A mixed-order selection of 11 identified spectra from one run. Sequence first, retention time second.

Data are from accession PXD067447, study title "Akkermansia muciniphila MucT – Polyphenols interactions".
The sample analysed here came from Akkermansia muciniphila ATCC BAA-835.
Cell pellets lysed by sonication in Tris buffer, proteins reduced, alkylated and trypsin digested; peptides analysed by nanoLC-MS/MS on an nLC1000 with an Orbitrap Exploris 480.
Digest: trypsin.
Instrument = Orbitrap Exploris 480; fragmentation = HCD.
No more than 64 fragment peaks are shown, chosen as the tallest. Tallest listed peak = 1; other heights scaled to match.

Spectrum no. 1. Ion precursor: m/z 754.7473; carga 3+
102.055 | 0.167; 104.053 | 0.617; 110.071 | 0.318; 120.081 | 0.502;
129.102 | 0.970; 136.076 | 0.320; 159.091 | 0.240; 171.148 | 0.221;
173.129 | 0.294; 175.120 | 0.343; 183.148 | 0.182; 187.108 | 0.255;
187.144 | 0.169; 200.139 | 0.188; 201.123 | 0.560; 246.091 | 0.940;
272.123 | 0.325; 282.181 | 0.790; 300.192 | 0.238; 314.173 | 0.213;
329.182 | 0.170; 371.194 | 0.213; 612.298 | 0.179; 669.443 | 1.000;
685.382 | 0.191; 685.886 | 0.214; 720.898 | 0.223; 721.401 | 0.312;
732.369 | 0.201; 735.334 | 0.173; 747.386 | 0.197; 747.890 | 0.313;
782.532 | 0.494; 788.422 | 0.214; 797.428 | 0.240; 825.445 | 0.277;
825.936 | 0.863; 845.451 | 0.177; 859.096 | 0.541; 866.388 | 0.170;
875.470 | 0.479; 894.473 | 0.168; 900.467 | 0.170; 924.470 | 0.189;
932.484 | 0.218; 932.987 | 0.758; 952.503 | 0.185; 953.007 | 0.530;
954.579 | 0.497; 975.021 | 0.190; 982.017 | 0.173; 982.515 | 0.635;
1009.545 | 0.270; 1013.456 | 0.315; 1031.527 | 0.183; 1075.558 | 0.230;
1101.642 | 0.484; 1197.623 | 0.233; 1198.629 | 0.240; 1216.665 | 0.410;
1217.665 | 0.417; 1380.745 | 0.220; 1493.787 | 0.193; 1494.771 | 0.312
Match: LSVVDVGVNYDFGDLPGLVKR (prob. 90%)
Fragment assignments: y6+ at 669.44, b3-H2O+ at 282.18, b2+ at 201.12, immonium F at 120.08, y9+ at 954.58, y7+ at 782.53, y10+ at 1101.64, y11+ isotope at 1217.67, y11+ at 1216.67, y1+ at 175.12, DVG internal at 272.12, immonium Y at 136.08, y13++ isotope at 747.89, a2+ at 173.13, y15++ at 825.45, b3+ at 300.19, y17++ at 932.48, y14-NH3++ at 788.42, VVD internal at 314.17, VDVG internal at 371.19, y13++ at 747.39, y13+ at 1493.79, y18++ at 982.02
Recorded at 41.6 min

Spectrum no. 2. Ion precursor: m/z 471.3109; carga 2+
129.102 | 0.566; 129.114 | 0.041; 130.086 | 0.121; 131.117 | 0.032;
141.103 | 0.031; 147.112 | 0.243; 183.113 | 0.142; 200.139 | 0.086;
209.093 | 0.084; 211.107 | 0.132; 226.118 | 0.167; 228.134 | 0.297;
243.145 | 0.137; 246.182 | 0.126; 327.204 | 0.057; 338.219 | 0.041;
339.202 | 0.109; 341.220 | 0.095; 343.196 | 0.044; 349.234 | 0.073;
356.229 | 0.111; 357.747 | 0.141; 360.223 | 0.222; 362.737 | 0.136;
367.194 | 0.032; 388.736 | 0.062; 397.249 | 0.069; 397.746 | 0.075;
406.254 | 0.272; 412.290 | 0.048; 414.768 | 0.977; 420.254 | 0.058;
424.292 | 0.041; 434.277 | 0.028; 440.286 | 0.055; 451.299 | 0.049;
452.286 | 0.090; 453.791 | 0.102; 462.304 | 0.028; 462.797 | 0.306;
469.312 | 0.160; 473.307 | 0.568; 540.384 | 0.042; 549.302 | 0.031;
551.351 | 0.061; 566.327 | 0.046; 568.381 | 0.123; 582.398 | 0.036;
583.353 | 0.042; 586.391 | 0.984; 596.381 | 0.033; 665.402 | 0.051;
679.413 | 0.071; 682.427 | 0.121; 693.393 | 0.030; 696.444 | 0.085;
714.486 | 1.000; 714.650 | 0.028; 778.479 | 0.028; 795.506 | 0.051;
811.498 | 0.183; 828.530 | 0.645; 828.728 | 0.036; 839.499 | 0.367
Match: INKLLNVK (prob. 99%)
Fragment assignments: y6+ at 714.49, y5+ at 586.39, y7++ at 414.77, y7+ at 828.53, y4+ at 473.31, y1-H2O+ at 129.10, parent-NH3++ at 462.80, b2+ at 228.13, y7-NH3++ at 406.25, y1+ at 147.11, y3+ at 360.22, y7-NH3+ at 811.50, b4+ at 469.31, y6++ at 357.75, NK internal at 243.15, b2-NH3+ at 211.11, y2+ at 246.18, y1-NH3+ at 130.09, b3+ at 356.23, b3-NH3+ at 339.20, LLN internal at 341.22, b4-NH3+ at 452.29, a2+ at 200.14, b6+ at 696.44, y6-NH3++ at 349.23, b6-NH3+ at 679.41, LNV internal at 327.20, LLNV internal at 440.29, b7+ at 795.51, b4-H2O+ at 451.30, y3-NH3+ at 343.20, b3-H2O+ at 338.22, b5+ at 582.40, b7-NH3+ at 778.48, parent-H2O++ at 462.30
Recorded at 14.3 min

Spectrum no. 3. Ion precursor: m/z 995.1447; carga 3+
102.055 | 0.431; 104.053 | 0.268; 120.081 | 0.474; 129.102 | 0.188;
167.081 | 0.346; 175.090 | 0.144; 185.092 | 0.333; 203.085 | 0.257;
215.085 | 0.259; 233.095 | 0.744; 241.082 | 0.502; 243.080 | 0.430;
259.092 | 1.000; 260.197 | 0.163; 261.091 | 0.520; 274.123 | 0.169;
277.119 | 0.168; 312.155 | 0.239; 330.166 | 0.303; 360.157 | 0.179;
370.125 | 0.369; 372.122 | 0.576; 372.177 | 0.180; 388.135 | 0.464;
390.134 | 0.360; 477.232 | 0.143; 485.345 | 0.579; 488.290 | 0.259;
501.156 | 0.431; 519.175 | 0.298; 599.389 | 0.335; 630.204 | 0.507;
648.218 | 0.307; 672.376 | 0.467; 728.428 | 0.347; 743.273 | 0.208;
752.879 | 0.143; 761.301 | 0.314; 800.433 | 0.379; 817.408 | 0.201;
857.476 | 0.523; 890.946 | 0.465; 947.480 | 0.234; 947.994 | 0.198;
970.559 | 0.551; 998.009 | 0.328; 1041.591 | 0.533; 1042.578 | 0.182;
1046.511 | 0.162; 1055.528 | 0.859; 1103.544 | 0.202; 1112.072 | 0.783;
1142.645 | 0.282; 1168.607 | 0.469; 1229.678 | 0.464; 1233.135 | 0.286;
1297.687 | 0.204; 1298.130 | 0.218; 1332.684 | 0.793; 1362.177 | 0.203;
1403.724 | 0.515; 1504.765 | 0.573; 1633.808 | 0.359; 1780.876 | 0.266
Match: EMEEELLDTLFETACSTALEENPKLK (prob. 99%)
Fragment assignments: EE internal at 259.09, y19++ at 1055.53, y12+ at 1332.68, y20++ at 1112.07, a2+ at 233.10, y4+ at 485.35, b3-H2O+ at 372.12, y14+ at 1504.77, y8+ at 970.56, y9+ at 1041.59, y7+ at 857.48, b2+ at 261.09, y13+ at 1403.72, b5-H2O+ at 630.20, EE-H2O internal at 241.08, immonium F at 120.08, y21++ at 1168.61, y16++ at 890.95, EEE internal at 388.14, y11+ at 1229.68, a1+ at 102.06, b2-H2O+ at 243.08, EEE-H2O internal at 370.13, b3+ at 390.13, y15+ at 1633.81, y6+ at 728.43, y5+ at 599.39, y18++ at 998.01, b6+ at 761.30, b5+ at 648.22, LDT internal at 330.17, b4+ at 519.18, y22++ at 1233.14, y10+ at 1142.65, immonium M at 104.05, y16+ at 1780.88, LDT-H2O internal at 312.16, y17++ at 947.48, y24++ at 1362.18, y20-NH3++ at 1103.54, y15++ at 817.41, y1-H2O+ at 129.10, EEL internal at 372.18, FE internal at 277.12, y2+ at 260.20, y19-H2O++ at 1046.51, y14++ at 752.88, DTLF internal at 477.23
Recorded at 56.2 min

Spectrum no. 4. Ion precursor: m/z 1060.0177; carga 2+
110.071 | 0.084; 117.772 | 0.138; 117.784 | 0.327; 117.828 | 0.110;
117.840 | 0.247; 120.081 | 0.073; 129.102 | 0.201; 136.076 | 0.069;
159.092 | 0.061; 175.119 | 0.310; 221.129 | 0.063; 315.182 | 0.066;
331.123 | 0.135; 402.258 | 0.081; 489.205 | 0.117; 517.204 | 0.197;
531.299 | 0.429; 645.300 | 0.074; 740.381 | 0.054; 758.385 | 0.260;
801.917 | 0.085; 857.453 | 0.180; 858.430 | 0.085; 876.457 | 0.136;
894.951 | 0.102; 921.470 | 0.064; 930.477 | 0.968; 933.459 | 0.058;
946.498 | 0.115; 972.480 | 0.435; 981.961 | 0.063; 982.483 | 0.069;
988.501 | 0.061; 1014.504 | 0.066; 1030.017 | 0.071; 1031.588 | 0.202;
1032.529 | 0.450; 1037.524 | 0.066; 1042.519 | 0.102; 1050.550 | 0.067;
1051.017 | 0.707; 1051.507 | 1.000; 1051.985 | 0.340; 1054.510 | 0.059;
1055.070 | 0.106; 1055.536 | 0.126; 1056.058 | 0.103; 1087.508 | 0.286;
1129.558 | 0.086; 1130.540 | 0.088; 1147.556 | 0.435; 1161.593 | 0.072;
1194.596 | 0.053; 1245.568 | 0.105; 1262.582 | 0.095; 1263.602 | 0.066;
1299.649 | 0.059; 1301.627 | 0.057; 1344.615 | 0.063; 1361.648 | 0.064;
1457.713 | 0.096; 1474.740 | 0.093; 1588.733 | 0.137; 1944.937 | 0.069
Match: SGDAWKLVDDVLACDEARR (prob. 99%)
Fragment assignments: parent-NH3++ at 1051.51, y16++ at 930.48, parent-H2O++ at 1051.02, y9+ at 1032.53, b9+ at 972.48, y10+ at 1147.56, y4+ at 531.30, y1+ at 175.12, b10+ at 1087.51, b7+ at 758.39, b5+ at 517.20, b8+ at 857.45, b15+ at 1588.73, b4+ at 331.12, y15++ at 894.95, y13-NH3+ at 1457.71, y11+ at 1262.58, y13+ at 1474.74, y14++ at 801.92, y3+ at 402.26, b6+ at 645.30, WK internal at 315.18, y12+ at 1361.65, y16-H2O++ at 921.47, y12-NH3+ at 1344.62, immonium W at 159.09, b12+ at 1299.65, y8+ at 933.46, b7-H2O+ at 740.38
Recorded at 41.4 min

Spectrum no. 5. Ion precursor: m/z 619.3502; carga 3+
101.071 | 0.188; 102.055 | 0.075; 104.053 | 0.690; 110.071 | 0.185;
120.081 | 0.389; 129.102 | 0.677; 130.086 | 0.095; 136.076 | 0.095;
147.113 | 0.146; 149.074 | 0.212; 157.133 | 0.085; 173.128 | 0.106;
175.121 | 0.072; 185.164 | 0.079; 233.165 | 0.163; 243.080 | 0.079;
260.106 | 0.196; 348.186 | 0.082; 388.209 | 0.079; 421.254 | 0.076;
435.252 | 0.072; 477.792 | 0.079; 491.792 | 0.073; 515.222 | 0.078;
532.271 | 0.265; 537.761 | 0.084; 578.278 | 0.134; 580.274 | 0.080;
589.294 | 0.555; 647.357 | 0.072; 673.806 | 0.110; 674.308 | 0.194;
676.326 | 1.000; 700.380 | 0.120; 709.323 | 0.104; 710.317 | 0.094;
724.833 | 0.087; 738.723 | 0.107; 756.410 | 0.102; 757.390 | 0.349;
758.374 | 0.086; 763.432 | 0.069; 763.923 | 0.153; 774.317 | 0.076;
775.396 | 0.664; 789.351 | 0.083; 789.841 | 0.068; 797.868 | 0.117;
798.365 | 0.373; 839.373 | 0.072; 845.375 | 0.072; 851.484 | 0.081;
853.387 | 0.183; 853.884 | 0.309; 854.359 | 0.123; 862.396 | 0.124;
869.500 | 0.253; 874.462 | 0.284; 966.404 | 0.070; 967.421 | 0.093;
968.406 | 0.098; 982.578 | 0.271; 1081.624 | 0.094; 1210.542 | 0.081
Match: MKQPLGTLLVVSGPSGSGK (prob. 99%)
Fragment assignments: y8+ at 676.33, immonium M at 104.05, y1-H2O+ at 129.10, y9+ at 775.40, y7+ at 589.29, y9-H2O+ at 757.39, y10+ at 874.46, b9+ at 982.58, y6+ at 532.27, b8+ at 869.50, immonium Q at 101.07, y1+ at 147.11, b7+ at 756.41, y1-NH3+ at 130.09, y9-NH3+ at 758.37, y4+ at 348.19, b8-H2O+ at 851.48, b9++ at 491.79, b8++ at 435.25
Recorded at 28.9 min

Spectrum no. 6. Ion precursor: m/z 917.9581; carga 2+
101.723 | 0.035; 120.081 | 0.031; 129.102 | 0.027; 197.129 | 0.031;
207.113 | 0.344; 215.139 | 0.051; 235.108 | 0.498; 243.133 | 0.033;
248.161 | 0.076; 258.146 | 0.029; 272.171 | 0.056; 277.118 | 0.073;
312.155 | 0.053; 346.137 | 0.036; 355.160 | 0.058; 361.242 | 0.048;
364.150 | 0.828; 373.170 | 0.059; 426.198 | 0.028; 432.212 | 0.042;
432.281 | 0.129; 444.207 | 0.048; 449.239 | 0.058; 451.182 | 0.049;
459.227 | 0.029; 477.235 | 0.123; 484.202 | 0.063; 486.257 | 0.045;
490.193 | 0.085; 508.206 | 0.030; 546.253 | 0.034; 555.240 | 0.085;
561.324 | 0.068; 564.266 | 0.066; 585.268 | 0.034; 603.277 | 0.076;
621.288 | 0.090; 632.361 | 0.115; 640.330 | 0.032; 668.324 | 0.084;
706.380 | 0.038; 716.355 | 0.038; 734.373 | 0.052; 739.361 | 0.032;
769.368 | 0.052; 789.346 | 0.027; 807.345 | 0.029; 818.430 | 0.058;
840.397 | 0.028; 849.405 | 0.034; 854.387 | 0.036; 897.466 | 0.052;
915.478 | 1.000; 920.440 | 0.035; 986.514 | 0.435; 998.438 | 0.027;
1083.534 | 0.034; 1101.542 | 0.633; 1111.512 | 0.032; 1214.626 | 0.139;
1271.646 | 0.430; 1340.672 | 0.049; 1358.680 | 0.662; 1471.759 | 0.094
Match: SFEISGLDAPGEAEALTK (prob. 99%)
Fragment assignments: y9+ at 915.48, b3+ at 364.15, y14+ at 1358.68, y11+ at 1101.54, b2+ at 235.11, y10+ at 986.51, y13+ at 1271.65, a2+ at 207.11, y12+ at 1214.63, y4+ at 432.28, b4+ at 477.24, y6+ at 632.36, y15+ at 1471.76, b6+ at 621.29, PGEAEA internal at 555.24, b6-H2O+ at 603.28, y2+ at 248.16, FE internal at 277.12, y5+ at 561.32, b5+ at 564.27, PGEAE internal at 484.20, SGLD internal at 373.17, y9-H2O++ at 449.24, y8+ at 818.43, APGE internal at 355.16, b7+ at 734.37, y9-H2O+ at 897.47, LT internal at 215.14, y14-H2O+ at 1340.67, y3+ at 361.24, a7+ at 706.38, b7-H2O+ at 716.36, b3-H2O+ at 346.14, b9+ at 920.44, b8+ at 849.41, b5-H2O+ at 546.25, y11-H2O+ at 1083.53, EI internal at 243.13, LT-H2O internal at 197.13, immonium F at 120.08, b4-H2O+ at 459.23, ISG internal at 258.15, y1-H2O+ at 129.10
Recorded at 34.6 min

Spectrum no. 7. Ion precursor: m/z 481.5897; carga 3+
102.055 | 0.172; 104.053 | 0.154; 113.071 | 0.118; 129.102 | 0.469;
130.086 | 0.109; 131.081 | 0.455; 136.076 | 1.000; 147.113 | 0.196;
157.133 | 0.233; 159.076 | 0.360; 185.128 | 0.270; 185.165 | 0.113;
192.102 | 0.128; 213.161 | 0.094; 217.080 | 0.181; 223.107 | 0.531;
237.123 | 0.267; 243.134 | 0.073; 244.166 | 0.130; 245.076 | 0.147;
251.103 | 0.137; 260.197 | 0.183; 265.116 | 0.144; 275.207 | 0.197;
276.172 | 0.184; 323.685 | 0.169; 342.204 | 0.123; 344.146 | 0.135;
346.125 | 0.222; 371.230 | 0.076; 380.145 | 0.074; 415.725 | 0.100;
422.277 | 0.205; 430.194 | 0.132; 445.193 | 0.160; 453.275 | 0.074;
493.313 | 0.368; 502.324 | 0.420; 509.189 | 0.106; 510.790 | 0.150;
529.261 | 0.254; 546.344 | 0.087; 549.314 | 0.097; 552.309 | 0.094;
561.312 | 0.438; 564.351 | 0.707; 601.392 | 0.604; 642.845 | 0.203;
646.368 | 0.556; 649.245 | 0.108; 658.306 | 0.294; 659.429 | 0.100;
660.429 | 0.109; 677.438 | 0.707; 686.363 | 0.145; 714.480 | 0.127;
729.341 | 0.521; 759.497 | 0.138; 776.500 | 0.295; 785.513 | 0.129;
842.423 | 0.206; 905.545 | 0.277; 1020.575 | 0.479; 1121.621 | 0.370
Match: ASYTDEVLAAFKK (prob. 99%)
Fragment assignments: immonium Y at 136.08, y6+ at 677.44, y5+ at 564.35, SY-CO internal at 223.11, y9+ at 1020.58, y1-H2O+ at 129.10, a2+ at 131.08, y10++ at 561.31, y10+ at 1121.62, y4+ at 493.31, b2+ at 159.08, y7+ at 776.50, y8+ at 905.55, LA internal at 185.13, YT-CO internal at 237.12, LA-CO internal at 157.13, TDE internal at 346.13, y3+ at 422.28, y11++ at 642.85, y2+ at 275.21, y1+ at 147.11, FK internal at 276.17, TD internal at 217.08, immonium E at 102.06, TDEV internal at 445.19, y9++ at 510.79, DE internal at 245.08, y12++ at 686.36, YT internal at 265.12, SY internal at 251.10, DEV internal at 344.15, EVL internal at 342.20, VL-CO internal at 185.17, y1-NH3+ at 130.09, b6-H2O+ at 649.25, YTDE internal at 509.19, y10-H2O++ at 552.31, VL internal at 213.16, YTD internal at 380.15, y8++ at 453.28
Recorded at 33.2 min

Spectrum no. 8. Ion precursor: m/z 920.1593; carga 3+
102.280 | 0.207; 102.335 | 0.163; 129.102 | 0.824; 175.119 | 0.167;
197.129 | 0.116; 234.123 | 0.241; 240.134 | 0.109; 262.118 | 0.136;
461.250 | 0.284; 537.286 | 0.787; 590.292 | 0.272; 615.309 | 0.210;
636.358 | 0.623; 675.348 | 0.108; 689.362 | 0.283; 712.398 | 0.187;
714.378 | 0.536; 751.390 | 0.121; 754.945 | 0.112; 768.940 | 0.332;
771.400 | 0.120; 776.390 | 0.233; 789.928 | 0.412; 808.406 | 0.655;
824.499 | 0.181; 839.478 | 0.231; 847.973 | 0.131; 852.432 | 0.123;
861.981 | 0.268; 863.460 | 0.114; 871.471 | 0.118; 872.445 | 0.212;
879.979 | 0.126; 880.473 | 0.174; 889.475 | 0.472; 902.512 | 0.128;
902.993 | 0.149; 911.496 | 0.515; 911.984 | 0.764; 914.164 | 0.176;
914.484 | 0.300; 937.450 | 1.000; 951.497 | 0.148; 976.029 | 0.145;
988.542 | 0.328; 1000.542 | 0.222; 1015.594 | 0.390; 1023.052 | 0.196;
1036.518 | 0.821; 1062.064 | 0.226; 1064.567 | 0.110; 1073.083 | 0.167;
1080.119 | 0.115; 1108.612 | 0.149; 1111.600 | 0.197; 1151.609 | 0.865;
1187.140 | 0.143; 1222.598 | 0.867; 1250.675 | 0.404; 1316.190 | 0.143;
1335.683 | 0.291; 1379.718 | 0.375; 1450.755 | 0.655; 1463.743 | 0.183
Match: KQEASAVGTKPVVQLWVEGDVPHQR (prob. 99%)
Fragment assignments: y8+ at 937.45, y10+ at 1222.60, y21++ at 1151.61, y9+ at 1036.52, y4+ at 537.29, y7+ at 808.41, y5+ at 636.36, b7+ at 714.38, b15++ at 768.94, parent-NH3+++ at 914.48, y11+ at 1335.68, b16++ at 861.98, b20++ at 1062.06, b10+ at 1000.54, b9+ at 872.45, b6+ at 615.31, b21++ at 1111.60, y18++ at 1023.05, b14++ at 712.40, y12+ at 1463.74, parent-H2O+++ at 914.16, y1+ at 175.12, b17-NH3++ at 902.99, b18++ at 976.03, y22++ at 1187.14, b17-H2O++ at 902.51, y6+ at 751.39, b8+ at 771.40, PV internal at 197.13, b2-NH3+ at 240.13
Looks chimeric with: NFKAEVYVLTKEEGGR/2 at m/z 920.48, with b2+ at 262.12, b4+ at 461.25, b5+ at 590.29, b6+ at 689.36, y7+ at 776.39, y8+ at 889.48, b8+ at 951.50, y9+ at 988.54, y11+ at 1250.68, y12+ at 1379.72, y13+ at 1450.76
Recorded at 27.1 min

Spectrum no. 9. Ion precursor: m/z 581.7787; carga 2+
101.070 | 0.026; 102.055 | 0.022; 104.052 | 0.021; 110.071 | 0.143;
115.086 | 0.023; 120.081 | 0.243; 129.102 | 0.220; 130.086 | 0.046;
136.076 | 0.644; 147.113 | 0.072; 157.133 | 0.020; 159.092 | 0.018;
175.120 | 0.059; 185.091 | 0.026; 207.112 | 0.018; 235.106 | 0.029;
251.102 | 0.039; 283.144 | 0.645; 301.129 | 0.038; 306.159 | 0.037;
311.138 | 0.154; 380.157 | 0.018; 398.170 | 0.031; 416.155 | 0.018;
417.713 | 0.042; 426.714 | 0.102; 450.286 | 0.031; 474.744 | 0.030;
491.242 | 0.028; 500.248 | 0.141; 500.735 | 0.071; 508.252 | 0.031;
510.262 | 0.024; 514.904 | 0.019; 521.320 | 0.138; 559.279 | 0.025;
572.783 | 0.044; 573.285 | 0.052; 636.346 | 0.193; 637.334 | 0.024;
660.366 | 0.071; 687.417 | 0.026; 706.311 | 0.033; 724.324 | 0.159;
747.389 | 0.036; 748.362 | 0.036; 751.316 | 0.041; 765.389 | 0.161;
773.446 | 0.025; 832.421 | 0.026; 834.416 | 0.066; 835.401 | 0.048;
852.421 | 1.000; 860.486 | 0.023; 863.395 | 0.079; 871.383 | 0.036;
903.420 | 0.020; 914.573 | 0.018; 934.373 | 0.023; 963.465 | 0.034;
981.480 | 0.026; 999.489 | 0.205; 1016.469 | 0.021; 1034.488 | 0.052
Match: YFSEDAFRK (prob. 99%)
Fragment assignments: y7+ at 852.42, a2+ at 283.14, immonium Y at 136.08, immonium F at 120.08, y1-H2O+ at 129.10, y8+ at 999.49, y5+ at 636.35, y6+ at 765.39, b2+ at 311.14, y8++ at 500.25, y4+ at 521.32, y7++ at 426.71, y1+ at 147.11, y7-H2O+ at 834.42, y7-NH3+ at 835.40, y1-NH3+ at 130.09, y7-H2O++ at 417.71, y6-NH3+ at 748.36, b3+ at 398.17, y3+ at 450.29, FS internal at 235.11, y8-H2O++ at 491.24, y8-H2O+ at 981.48, immonium E at 102.06, FS-CO internal at 207.11, b3-H2O+ at 380.16
Recorded at 19.7 min

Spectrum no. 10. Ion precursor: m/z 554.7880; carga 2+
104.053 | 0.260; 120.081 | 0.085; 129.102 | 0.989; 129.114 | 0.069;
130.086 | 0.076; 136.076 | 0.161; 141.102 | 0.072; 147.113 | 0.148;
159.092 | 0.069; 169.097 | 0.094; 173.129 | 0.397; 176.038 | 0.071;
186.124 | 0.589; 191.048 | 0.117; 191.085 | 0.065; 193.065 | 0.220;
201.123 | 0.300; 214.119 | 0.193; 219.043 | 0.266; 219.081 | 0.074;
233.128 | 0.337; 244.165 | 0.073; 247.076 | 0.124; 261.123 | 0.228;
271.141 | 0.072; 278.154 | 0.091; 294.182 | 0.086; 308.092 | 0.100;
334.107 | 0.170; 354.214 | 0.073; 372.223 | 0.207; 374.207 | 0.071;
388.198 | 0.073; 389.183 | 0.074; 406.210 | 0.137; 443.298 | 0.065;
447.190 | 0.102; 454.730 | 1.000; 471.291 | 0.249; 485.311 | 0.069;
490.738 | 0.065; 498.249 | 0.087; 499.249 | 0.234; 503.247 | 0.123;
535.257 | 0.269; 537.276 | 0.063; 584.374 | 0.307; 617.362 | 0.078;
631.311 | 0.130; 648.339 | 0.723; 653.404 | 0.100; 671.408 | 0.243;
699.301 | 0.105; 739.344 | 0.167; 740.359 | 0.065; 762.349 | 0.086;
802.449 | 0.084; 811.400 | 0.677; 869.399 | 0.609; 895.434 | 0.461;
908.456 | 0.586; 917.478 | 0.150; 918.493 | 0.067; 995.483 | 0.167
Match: ISPYLEQMK (prob. 99%)
Fragment assignments: y7++ at 454.73, y1-H2O+ at 129.10, y5+ at 648.34, y6+ at 811.40, y7+ at 908.46, a2+ at 173.13, b2+ at 201.12, y4+ at 535.26, immonium M at 104.05, y2-NH3+ at 261.12, y8+ at 995.48, immonium Y at 136.08, y1+ at 147.11, y3+ at 406.21, y5-NH3+ at 631.31, PYLE internal at 503.25, y2+ at 278.15, y8++ at 498.25, PYLEQM internal at 762.35, y1-NH3+ at 130.09, y3-NH3+ at 389.18, y3-H2O+ at 388.20, PYL internal at 374.21
Looks chimeric with: SGKVVLSMDCA/2 at m/z 555.27, with y2+ at 193.07, y3+ at 308.09, b4+ at 372.22, b5+ at 471.29, b6+ at 584.37, b7+ at 671.41, b8+ at 802.45, b9+ at 917.48
Recorded at 24.5 min

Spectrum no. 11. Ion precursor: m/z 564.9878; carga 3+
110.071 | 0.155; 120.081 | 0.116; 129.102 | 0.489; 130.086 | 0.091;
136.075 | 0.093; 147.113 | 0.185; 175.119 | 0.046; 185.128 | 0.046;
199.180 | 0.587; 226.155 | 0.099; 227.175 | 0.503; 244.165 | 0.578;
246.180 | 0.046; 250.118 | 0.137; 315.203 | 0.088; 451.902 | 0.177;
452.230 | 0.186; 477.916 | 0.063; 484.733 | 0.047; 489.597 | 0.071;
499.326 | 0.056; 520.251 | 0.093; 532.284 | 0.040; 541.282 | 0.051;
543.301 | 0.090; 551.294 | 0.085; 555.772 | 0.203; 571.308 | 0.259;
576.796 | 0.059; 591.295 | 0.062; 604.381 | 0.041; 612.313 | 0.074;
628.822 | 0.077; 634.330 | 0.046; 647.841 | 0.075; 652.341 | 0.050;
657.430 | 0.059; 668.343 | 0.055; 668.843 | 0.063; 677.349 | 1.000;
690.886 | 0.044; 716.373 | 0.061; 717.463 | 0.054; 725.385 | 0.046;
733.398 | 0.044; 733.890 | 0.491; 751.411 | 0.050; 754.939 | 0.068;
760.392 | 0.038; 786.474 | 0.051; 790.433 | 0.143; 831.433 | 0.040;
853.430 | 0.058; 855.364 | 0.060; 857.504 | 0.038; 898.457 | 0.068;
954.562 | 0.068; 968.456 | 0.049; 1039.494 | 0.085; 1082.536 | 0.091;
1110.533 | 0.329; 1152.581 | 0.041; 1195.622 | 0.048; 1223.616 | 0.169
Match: LLLPDHFRSDLAAPK (prob. 99%)
Fragment assignments: y12++ at 677.35, a2+ at 199.18, y2+ at 244.17, b2+ at 227.18, y13++ at 733.89, y1-H2O+ at 129.10, y10++ at 571.31, y1+ at 147.11, y12+++ at 451.90, immonium H at 110.07, y14++ at 790.43, immonium F at 120.08, y2-H2O+ at 226.16, y1-NH3+ at 130.09, y3+ at 315.20, y11++ at 628.82, y13+++ at 489.60, y12-H2O++ isotope at 668.84, y5+ at 499.33, y12-H2O++ at 668.34, LA internal at 185.13
Looks chimeric with: NYLAGKLTDKTTPAEALQVVK/4 at m/z 565.82, with y2+ at 246.18, y6+ at 657.43, y7+ at 786.47, y8+ at 857.50, y9+ at 954.56
Recorded at 27.6 min